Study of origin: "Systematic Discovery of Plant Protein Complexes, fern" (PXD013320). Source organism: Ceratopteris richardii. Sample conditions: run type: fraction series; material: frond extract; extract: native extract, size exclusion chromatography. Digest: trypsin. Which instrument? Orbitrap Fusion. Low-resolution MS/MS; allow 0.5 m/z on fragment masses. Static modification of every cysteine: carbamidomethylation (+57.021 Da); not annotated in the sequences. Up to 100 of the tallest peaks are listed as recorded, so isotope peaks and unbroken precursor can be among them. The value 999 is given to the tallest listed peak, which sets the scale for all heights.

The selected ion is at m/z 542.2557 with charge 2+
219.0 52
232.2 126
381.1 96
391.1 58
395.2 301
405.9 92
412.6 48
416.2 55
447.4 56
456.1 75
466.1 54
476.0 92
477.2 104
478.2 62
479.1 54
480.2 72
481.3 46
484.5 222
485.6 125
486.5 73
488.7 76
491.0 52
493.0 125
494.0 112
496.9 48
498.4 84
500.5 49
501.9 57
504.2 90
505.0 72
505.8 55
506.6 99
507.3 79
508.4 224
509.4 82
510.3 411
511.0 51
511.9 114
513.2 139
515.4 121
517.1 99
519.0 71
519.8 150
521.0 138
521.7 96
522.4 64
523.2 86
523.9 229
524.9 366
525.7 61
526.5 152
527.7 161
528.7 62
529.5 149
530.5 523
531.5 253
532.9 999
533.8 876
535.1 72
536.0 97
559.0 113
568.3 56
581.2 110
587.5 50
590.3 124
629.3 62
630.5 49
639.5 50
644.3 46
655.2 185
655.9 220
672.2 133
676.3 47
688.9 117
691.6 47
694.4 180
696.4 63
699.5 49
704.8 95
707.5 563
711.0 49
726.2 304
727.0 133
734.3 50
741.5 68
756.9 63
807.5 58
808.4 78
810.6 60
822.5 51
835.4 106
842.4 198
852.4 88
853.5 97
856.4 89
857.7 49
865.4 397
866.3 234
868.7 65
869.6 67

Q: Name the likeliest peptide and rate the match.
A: AM[Oxidation]GNWLYGR (99%)

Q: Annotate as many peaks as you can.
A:
  219.0 b2
  232.2 y2
  395.2 y3
  508.4 y4
  509.4 y4 13C
  532.9 p-H2O²⁺
  672.2 b6-NH3
  694.4 y5
  808.4 y6
  835.4 b7-NH3
  852.4 b7
  865.4 y7
  866.3 y7 13C